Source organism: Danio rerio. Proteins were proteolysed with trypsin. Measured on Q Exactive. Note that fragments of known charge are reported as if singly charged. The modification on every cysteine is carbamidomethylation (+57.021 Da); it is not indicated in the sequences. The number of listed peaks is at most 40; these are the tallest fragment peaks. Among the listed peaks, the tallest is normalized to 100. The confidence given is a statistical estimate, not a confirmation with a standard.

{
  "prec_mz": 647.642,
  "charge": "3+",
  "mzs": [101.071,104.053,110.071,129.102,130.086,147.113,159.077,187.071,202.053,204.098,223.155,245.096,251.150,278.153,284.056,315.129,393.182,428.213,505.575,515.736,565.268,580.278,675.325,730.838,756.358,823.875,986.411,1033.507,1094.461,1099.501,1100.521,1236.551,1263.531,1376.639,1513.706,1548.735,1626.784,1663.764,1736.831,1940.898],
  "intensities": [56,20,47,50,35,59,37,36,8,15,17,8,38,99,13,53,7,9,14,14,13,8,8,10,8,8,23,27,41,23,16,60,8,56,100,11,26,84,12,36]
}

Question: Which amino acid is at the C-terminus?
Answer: K, lysine.

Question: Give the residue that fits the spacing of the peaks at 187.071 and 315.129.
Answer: Gap: 128.058 | Match: glutamine (Q) | Residue mass: 128.059

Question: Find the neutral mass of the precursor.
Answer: The value is 1939.904 Da, the product of (m/z − 1.00728) and 3.

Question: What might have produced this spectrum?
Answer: DAQLHLDDAVRGQEDMK
Certainty: 99%

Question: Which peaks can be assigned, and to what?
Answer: 101.071: imm Q; 104.053: imm M; 110.071: imm H; 129.102: y(1)-H2O; 130.086: y(1)-NH3; 147.113: y(1); 159.077: a(2); 187.071: b(2); 223.155: int(LH-CO); 251.150: int(LH); 278.153: y(2); 315.129: b(3); 393.182: y(3); 428.213: b(4); 565.268: b(5); 823.875: b(15)-NH3 2+; 1033.507: y(9); 1376.639: y(12); 1513.706: y(13); 1548.735: b(14); 1626.784: y(14); 1663.764: b(15); 1736.831: y(15)-H2O; 1940.898: p

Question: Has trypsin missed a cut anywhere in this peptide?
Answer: After R11; 1 in total.